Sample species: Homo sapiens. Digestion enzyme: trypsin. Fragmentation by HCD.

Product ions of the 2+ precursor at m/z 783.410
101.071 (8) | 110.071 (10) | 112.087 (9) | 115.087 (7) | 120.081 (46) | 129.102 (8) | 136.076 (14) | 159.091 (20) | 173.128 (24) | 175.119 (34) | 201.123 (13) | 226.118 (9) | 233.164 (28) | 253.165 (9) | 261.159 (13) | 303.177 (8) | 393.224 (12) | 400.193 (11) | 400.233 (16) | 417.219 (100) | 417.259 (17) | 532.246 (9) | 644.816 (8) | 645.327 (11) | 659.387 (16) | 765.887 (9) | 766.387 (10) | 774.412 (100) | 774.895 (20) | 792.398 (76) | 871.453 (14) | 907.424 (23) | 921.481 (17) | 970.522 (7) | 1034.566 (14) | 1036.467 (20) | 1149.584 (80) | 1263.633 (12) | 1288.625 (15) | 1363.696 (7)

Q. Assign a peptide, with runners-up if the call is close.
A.
1) FLRLEDFLDNQR, 0.90

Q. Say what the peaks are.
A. 101.071 -> imm. Q | 112.087 -> imm. R-NH3 | 120.081 -> imm. F | 175.119 -> y1 | 233.164 -> a2 | 261.159 -> b2 | 303.177 -> y2 | 400.193 -> y3-NH3 | 400.233 -> b3-NH3 | 417.219 -> y3 | 417.259 -> b3 | 532.246 -> y4 | 644.816 -> y10-NH3++ | 645.327 -> y5 | 659.387 -> b5 | 774.412 -> b6 | 774.895 -> parent-NH3++ | 792.398 -> y6 | 907.424 -> y7 | 921.481 -> b7 | 1034.566 -> b8 | 1036.467 -> y8 | 1149.584 -> b9 | 1263.633 -> b10 | 1288.625 -> y10-NH3

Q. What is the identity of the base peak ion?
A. The peak at m/z 417.219 comes from y3, that is, the last 3 residues (NQR), charge 1+.

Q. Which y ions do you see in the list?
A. y1, y2, y3, y4, y5, y6, y7 and y8.

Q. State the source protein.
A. Serine/threonine-protein kinase N2 (PKN2, Q16513), residues 448 to 459.

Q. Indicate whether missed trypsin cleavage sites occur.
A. 1 skipped, after R3.